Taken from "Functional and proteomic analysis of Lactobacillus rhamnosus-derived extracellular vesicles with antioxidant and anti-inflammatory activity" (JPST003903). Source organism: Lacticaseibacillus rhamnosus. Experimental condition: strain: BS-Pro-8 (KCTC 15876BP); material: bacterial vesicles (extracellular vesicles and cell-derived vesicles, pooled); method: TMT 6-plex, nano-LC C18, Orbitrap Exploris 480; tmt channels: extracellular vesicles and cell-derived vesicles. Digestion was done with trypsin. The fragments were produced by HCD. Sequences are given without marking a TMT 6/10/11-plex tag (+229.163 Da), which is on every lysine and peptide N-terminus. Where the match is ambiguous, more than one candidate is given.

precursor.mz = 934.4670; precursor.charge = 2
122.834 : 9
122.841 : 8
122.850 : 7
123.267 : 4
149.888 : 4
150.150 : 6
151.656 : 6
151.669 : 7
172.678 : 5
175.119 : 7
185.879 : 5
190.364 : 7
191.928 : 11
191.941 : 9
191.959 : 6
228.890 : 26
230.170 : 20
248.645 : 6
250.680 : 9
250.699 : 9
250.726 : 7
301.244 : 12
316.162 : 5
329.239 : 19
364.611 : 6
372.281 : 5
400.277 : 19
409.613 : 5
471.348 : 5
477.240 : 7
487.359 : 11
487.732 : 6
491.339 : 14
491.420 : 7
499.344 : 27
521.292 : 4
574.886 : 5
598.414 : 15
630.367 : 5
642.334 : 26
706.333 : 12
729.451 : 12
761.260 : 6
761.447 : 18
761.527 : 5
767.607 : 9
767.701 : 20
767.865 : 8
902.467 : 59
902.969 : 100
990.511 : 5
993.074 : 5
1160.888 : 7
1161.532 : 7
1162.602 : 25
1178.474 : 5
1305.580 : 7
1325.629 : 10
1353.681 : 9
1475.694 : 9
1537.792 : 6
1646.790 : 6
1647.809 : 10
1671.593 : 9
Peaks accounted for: y1 (175.119), cleaved tag (230.170), a1 (301.244), b1 (329.239), a2 (372.281), b2 (400.277), a3 (471.348), b3 (499.344), b4 (598.414), y5-CH4SO (642.334), y5 (706.333), b5 (729.451), prec-CH4SO 2+ (902.467), prec-CH4SO 2+ iso1 (902.969), b10 (1162.602), y14-CH4SO (1475.694)
Matches:
1. VAVVMGSSSDWPTM[+15.9949]R | almost certain, 98%
Modifications: oxidation on M14; Chemical formula: C77[13C]4H131N20[15N]O25S2; Calculated mass: 1866.9171 Da; Precursor error: +1.3 ppm; Intensity explained: 50%; Neutral mass: 1866.919 Da; Order not shown by the fragments: G6-D10, W11-M14